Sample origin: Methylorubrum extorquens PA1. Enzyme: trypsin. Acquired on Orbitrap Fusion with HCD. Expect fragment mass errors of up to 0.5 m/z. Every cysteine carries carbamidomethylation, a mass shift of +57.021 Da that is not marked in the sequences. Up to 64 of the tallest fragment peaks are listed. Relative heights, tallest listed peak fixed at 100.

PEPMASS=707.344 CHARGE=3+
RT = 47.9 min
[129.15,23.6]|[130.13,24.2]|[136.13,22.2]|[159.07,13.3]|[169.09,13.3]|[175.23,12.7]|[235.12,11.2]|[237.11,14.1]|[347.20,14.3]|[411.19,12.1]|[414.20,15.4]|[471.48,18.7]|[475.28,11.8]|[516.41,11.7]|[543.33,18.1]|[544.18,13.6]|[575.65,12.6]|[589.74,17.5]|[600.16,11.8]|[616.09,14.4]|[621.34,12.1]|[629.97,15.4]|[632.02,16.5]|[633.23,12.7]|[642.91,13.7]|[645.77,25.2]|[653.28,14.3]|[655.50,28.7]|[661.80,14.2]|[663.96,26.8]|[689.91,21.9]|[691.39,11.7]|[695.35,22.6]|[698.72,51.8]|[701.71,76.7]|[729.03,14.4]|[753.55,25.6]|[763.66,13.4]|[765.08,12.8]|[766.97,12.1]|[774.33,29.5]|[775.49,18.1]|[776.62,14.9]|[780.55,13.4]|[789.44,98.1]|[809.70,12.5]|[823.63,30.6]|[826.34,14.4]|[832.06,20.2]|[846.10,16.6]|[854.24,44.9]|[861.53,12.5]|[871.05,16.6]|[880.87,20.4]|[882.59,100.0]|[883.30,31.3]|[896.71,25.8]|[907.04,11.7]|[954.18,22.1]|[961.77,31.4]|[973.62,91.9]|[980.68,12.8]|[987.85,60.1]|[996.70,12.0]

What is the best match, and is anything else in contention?
GRDYASIWNNERDEGPLK
How sure: 0.99

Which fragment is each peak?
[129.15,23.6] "y1-18"|[130.13,24.2] "y1-17"|[136.13,22.2] "Y immonium"|[159.07,13.3] "W immonium"|[169.09,13.3] "?"|[175.23,12.7] "?"|[235.12,11.2] "?"|[237.11,14.1] "?"|[347.20,14.3] "?"|[411.19,12.1] "?"|[414.20,15.4] "y4"|[471.48,18.7] "?"|[475.28,11.8] "b8(2+) or b4-17"|[516.41,11.7] "?"|[543.33,18.1] "y5"|[544.18,13.6] "?"|[575.65,12.6] "?"|[589.74,17.5] "?"|[600.16,11.8] "?"|[616.09,14.4] "?"|[621.34,12.1] "?"|[629.97,15.4] "?"|[632.02,16.5] "?"|[633.23,12.7] "?"|[642.91,13.7] "?"|[645.77,25.2] "?"|[653.28,14.3] "?"|[655.50,28.7] "?"|[661.80,14.2] "?"|[663.96,26.8] "?"|[689.91,21.9] "?"|[691.39,11.7] "?"|[695.35,22.6] "?"|[698.72,51.8] "?"|[701.71,76.7] "p-18(3+)"|[729.03,14.4] "?"|[753.55,25.6] "?"|[763.66,13.4] "?"|[765.08,12.8] "?"|[766.97,12.1] "?"|[774.33,29.5] "?"|[775.49,18.1] "?"|[776.62,14.9] "?"|[780.55,13.4] "?"|[789.44,98.1] "b13(2+)"|[809.70,12.5] "?"|[823.63,30.6] "?"|[826.34,14.4] "?"|[832.06,20.2] "?"|[846.10,16.6] "?"|[854.24,44.9] "b14(2+)"|[861.53,12.5] "?"|[871.05,16.6] "?"|[880.87,20.4] "?"|[882.59,100.0] "b15(2+)"|[883.30,31.3] "?"|[896.71,25.8] "y15(2+)"|[907.04,11.7] "?"|[954.18,22.1] "y16(2+)"|[961.77,31.4] "?"|[973.62,91.9] "?"|[980.68,12.8] "?"|[987.85,60.1] "b17(2+)"|[996.70,12.0] "?"

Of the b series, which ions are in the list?
b13, b14, b15 and b17.